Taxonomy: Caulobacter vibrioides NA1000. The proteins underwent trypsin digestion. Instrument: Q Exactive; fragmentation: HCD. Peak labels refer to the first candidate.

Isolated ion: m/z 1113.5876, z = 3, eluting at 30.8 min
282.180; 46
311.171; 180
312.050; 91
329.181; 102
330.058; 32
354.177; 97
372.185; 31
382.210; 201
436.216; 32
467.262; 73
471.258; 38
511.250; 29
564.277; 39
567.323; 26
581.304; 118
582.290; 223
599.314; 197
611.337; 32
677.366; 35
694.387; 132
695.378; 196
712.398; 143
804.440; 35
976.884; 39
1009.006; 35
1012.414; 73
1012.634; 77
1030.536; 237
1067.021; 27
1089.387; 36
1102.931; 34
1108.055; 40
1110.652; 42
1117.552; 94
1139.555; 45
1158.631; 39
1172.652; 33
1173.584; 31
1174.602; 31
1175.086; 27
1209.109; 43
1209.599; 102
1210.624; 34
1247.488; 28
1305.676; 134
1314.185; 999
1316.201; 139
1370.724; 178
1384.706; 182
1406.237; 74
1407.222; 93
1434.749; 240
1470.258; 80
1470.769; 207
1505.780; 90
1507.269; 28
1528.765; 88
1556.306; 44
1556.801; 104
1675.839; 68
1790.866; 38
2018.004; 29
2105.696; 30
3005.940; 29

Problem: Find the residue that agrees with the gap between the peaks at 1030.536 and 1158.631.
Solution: Observed difference: 128.095. Matching residue: lysine (K). Residue mass: 128.095.

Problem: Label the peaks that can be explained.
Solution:
int(ALP): 282.180
b3-H2O: 311.171
b3: 329.181
b4-H2O: 382.210
b5: 471.258
b6-NH3: 511.250
b7-H2O: 581.304
b7-NH3: 582.290
b7: 599.314
int(PIAITD): 611.337
b8-H2O: 694.387
b8-NH3: 695.378
b8: 712.398
y7: 804.440
y18^2: 1009.006
y9: 1030.536
y20-H2O^2: 1108.055
y10: 1158.631
y21^2: 1173.584
y22^2: 1209.109
y24-NH3^2: 1305.676
y24^2: 1314.185
y25^2: 1370.724
y12: 1384.706
y26^2: 1406.237
y27^2: 1434.749
y28^2: 1470.258
y28^2 iso1: 1470.769
y29^2: 1505.780
y14: 1528.765
y30^2: 1556.306
y30^2 iso1: 1556.801
y15: 1675.839

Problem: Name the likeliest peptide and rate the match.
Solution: NLTAAGALPIAITDNLNFGSPEKPETMGQIVR
Chance of being right: 99%

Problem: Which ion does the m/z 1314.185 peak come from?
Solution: That's y24^2 at m/z 1314.185, in other words the last 24 residues (PIAITDNLNFGSPEKPETMGQIVR), charge 2+.

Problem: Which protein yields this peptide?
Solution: Phosphoribosylformylglycinamidine synthase subunit PurL (purL, Q9A5F0), residues 485 to 516.

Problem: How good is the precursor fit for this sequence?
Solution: The calculated m/z equals 1113.5853; accordingly, the error equals +2.1 ppm.